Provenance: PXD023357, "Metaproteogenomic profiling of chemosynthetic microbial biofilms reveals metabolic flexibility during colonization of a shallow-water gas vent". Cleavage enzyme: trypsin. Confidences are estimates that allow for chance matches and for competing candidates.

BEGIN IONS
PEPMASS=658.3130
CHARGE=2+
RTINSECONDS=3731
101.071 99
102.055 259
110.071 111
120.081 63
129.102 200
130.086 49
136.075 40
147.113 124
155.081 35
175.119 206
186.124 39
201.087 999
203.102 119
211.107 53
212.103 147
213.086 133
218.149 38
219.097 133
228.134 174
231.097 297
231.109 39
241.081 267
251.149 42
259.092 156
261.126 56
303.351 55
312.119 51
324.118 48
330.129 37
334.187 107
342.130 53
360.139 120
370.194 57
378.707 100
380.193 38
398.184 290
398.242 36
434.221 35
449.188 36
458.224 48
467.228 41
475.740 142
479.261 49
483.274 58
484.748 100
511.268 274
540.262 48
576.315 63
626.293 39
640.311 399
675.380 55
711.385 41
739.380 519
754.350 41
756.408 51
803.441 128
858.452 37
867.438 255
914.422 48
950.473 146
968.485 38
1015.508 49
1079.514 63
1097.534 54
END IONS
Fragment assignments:
219.097	y2 +EA
449.188	y4 +TE
261.126	b2 +IM[Oxidation]
398.184	b3 +H
511.268	b4 +L
640.311	b5 +E
739.380	b6 +V
370.194	b6++
867.438	b7 +Q
434.221	b7++
968.485	b8 +T
484.748	b8++
1097.534	b9 +E
201.087	y2-H2O
330.129	y3-H2O
334.187	b3-CH4SO
576.315	b5-CH4SO
675.380	b6-CH4SO
803.441	b7-CH4SO
950.473	b8-H2O
475.740	b8-H2O++
1079.514	b9-H2O
540.262	b9-H2O++
483.274	a4
711.385	a6
203.102	internal-TE-CO
213.086	internal-TE-H2O
228.134	internal-VQ
231.097	internal-TE
241.081	internal-EE-H2O
251.149	internal-HL
259.092	internal-EE
342.130	internal-TEE-H2O
360.139	internal-TEE
380.193	internal-HLE
458.224	internal-EVQT
479.261	internal-HLEV
101.071	imm. Q
102.055	imm. E
110.071	imm. H
First choice: IM[Oxidation]HLEVQTEEA, near certain
Modified residues: oxidation on M2
Formula: C55H90N14O21S
Calculated monoisotopic mass: 1314.6126 Da
Precursor error: -0.9 ppm
Backbone bonds with an ion: 8 of 10
Neutral mass: 1314.611 Da
Order taken from the database: I1-M2, E10-A11